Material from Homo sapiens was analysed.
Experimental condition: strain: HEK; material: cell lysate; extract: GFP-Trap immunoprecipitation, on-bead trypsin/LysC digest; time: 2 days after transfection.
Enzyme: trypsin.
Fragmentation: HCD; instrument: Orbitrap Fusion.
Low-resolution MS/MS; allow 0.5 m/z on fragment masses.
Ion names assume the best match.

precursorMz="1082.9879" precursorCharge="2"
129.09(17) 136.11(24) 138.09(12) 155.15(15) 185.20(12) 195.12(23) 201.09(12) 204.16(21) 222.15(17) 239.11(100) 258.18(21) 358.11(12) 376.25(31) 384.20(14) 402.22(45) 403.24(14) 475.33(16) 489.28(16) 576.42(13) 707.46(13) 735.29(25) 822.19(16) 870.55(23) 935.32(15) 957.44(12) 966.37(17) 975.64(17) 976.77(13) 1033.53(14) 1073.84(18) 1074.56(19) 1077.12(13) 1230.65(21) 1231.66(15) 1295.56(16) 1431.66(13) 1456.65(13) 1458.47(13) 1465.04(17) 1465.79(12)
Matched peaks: 376.25 (y3), 475.33 (y4), 576.42 (y5), 707.46 (y6), 870.55 (y7), 1230.65 (y10), 239.11 (b2), 402.22 (b3), 489.28 (b4), 735.29 (b6), 935.32 (b8), 1295.56 (b11), 129.09 (y1-H2O), 258.18 (y2-NH3), 222.15 (b2-NH3), 384.20 (b3-H2O), 1073.84 (precursor-H2O++), 136.11 (imm. Y), 403.24 (b3 M+1), 1231.66 (y10 M+1)
Top candidate: THYSMDSLSSWYMTVTQK, high, 99%
Modified residues: none | Chemical formula: C95H141N23O31S2 | Error: +0.3 ppm | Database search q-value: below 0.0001 | Organism: Homo sapiens | Precursor neutral mass: 2163.961 Da